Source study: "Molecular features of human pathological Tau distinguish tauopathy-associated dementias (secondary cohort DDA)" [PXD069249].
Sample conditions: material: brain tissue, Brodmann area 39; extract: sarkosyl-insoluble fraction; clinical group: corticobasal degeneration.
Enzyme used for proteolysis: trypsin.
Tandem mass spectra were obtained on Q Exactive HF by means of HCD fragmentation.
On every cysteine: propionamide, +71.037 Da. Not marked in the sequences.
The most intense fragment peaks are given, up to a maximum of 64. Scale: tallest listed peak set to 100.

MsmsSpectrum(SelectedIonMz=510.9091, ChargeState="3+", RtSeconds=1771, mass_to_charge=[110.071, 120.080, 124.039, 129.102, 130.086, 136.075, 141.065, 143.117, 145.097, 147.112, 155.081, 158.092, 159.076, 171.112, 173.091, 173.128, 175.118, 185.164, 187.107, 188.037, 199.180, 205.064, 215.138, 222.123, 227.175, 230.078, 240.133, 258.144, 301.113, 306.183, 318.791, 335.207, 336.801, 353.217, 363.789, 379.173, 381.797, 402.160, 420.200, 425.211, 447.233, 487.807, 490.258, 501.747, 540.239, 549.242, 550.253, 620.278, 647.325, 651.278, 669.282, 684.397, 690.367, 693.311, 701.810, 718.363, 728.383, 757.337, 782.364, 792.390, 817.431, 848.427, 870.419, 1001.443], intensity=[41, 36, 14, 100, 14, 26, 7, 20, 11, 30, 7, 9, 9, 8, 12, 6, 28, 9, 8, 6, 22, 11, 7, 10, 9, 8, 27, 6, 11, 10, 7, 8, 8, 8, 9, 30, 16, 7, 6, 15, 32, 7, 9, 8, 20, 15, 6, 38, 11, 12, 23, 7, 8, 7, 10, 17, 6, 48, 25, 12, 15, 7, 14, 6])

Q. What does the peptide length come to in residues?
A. It contains 13 residues.

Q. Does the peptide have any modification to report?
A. No modifications to list.

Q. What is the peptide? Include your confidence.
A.
- KTANDMIHAENMR	0.99

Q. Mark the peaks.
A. 110.071 -> imm H, 158.092 -> y1-NH3, 175.118 -> y1, 301.113 -> internal AND, 379.173 -> y6(2+), 402.160 -> internal TAND, 420.200 -> y3, 549.242 -> y4, 620.278 -> y5, 701.810 -> y12(2+), 757.337 -> y6, 870.419 -> y7

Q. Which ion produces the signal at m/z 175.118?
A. At m/z 175.118: y1, corresponding to the last residue (R), charge 1+.

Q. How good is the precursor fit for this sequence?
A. Expected m/z 510.9099; deviation -1.6 ppm.

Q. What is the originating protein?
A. Moesin (MSN, P26038), residues 538 to 550.